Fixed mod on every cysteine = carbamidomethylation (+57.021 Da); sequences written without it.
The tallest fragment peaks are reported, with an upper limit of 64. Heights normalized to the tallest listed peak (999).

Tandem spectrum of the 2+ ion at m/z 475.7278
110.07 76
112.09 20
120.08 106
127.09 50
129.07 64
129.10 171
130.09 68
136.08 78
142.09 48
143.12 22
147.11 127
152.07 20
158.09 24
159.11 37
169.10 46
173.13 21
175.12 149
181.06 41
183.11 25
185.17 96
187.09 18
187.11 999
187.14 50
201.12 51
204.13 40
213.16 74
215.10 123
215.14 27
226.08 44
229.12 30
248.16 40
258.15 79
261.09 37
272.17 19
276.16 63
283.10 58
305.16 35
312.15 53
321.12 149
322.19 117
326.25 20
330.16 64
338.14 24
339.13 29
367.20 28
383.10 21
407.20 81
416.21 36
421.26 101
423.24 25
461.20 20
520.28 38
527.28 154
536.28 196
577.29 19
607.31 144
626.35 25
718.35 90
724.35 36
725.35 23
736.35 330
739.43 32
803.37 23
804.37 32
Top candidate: DVESLMEK
Match probability: 99%
Modified residues: none | Precursor mass error: -1.7 ppm | Matched intensity: 52% | Bond coverage: 6 of 7
Matched peaks:
110.07 76 ?
112.09 20 ?
120.08 106 ?
127.09 50 ?
129.07 64 ?
129.10 171 y1-H2O
130.09 68 y1-NH3
136.08 78 ?
142.09 48 ?
143.12 22 ?
147.11 127 y1
152.07 20 ?
158.09 24 ?
159.11 37 ?
169.10 46 ?
173.13 21 int SL-CO
175.12 149 ?
181.06 41 ?
183.11 25 int SL-H2O
185.17 96 ?
187.09 18 ?
187.11 999 a2
187.14 50 ?
201.12 51 int SL
204.13 40 ?
213.16 74 ?
215.10 123 b2
215.14 27 ?
226.08 44 ?
229.12 30 int VE
248.16 40 ?
258.15 79 y2-H2O
261.09 37 int ME
272.17 19 ?
276.16 63 y2
283.10 58 ?
305.16 35 ?
312.15 53 int ESL-H2O
321.12 149 ?
322.19 117 ?
326.25 20 ?
330.16 64 int ESL
338.14 24 ?
339.13 29 ?
367.20 28 ?
383.10 21 ?
407.20 81 y3
416.21 36 ?
421.26 101 ?
423.24 25 ?
461.20 20 int ESLM
520.28 38 y4
527.28 154 ?
536.28 196 ?
577.29 19 ?
607.31 144 y5
626.35 25 ?
718.35 90 y6-H2O
724.35 36 ?
725.35 23 ?
736.35 330 y6
739.43 32 ?
803.37 23 ?
804.37 32 ?

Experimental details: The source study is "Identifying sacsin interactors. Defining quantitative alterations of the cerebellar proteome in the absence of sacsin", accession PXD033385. Species in the dataset: Homo sapiens and Mus musculus. Experimental condition: strain: C57BL/6; material: cerebellum; genotype: wild type; extract: whole tissue lysate (8 M urea); method: Orbitrap Exploris 480. The digesting enzyme was trypsin. Dissociation method: HCD.